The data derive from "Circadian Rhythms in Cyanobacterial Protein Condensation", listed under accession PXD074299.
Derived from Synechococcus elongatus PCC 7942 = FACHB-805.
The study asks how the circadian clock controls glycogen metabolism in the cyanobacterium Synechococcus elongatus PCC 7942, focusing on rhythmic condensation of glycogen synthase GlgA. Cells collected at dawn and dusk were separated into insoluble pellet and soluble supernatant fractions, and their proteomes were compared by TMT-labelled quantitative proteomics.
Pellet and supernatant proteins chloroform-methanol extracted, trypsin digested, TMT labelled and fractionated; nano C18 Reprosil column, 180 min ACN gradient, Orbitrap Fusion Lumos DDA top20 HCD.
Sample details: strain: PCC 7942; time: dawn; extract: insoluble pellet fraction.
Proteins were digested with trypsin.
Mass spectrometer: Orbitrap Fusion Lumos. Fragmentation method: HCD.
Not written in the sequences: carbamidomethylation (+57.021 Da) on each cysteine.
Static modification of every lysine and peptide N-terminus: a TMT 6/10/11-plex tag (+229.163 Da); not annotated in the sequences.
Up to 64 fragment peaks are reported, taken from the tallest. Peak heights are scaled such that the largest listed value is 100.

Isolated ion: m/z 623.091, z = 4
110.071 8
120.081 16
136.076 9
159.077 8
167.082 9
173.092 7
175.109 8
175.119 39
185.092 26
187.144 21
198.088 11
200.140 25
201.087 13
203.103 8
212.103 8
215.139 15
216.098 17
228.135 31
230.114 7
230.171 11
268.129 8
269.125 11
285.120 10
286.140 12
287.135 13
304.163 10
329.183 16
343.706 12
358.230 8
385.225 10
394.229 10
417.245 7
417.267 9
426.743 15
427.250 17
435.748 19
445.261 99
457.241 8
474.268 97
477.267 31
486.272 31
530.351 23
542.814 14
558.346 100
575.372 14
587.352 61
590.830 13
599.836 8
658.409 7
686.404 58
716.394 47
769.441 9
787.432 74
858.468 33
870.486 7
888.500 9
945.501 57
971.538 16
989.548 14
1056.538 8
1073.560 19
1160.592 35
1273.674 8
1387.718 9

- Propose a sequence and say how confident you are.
  AGSLQTTTINLSQSAAEIGIER, 99%

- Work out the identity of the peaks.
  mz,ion
159.077,int(SA)
173.092,int(AE-28)
175.109,int(TT-28)
175.119,y1
185.092,int(TT-18)
187.144,int(TI-28)
198.088,int(SQ-18)
200.140,int(IN-28)
201.087,int(AE)
203.103,int(TT)
212.103,int(QT-18)
215.139,int(TI)
216.098,int(SQ)
228.135,int(IN)
230.114,int(QT)
230.171,intact tag
287.135,y2-17
304.163,y2
329.183,int(SLQ)
358.230,b2
417.245,y3
417.267,a3
427.250,b3-18
445.261,b3
457.241,y4-17
474.268,y4
530.351,a4
558.346,b4
587.352,y5
658.409,a5
686.404,b5
716.394,y6
769.441,b6-18
858.468,y8
870.486,b7-18
888.500,b7
945.501,y9
971.538,b8-18
989.548,b8
1056.538,y10-17
1073.560,y10
1160.592,y11
1273.674,y12
1387.718,y13

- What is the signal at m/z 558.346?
  Assignment for m/z 558.346: b4, i.e. the first 4 residues (AGSL), charge 1+.